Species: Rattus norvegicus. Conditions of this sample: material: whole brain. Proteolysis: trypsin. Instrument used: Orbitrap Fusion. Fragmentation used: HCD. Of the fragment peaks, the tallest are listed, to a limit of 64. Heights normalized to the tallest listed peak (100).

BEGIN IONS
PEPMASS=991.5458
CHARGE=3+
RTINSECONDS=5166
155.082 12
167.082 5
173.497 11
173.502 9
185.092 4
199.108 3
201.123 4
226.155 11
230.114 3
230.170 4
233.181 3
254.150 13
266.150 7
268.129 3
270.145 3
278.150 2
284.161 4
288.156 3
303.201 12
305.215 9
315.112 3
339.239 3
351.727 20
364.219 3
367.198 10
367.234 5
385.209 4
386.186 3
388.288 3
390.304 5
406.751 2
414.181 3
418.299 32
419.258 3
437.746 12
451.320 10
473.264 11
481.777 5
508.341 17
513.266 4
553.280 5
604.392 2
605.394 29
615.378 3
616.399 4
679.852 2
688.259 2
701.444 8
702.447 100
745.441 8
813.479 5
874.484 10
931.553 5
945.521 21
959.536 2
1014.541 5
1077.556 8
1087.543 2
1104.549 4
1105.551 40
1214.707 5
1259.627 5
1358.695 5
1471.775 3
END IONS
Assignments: internal PG 155.082; internal PS-18 167.082; internal PS 185.092; internal PT 199.108; internal LS 201.123; internal TQ 230.114; internal PGV 254.150; internal PSV-18 266.150; internal SVT-18 270.145; internal PSV 284.161; internal SVT 288.156; y3^2 303.201; cleaved tag 305.215; internal C[Carbamidomethyl]PG 315.112; y4^2 351.727; internal PGVL 367.234; internal SVTP 385.209; a1 390.304; internal C[Carbamidomethyl]PGV 414.181; b1 418.299; y1 451.320; y2 508.341; internal PSVTQ 513.266; y3 605.394; b3 616.399; internal PTEEAC[Carbamidomethyl] 688.259; y4 702.447; b4 745.441; y5-17 813.479; b5 874.484; y6 931.553; b6 945.521; a7 1077.556; b7-18 1087.543; b7 1105.551; y9 1214.707; b9 1259.627; b10 1358.695; b11 1471.775
Proposed peptides:
1. [TMTpro]-LPTEEAC[Carbamidomethyl]PGVLSVTPSVTQPPGK[TMTpro] [99%]
Elemental formula: C119[13C]14H220N28[15N]4O41S
Calculated monoisotopic mass: 2971.6186 Da
Share of listed intensity explained: 77%
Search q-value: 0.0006
Protein: A-kinase anchor protein 1, mitochondrial (Akap1, O88884)
Position in protein: 53-75
Order not fixed by the main ion series: P2-T3, P8-G9, S12-T14, P15-V17, T18-Q19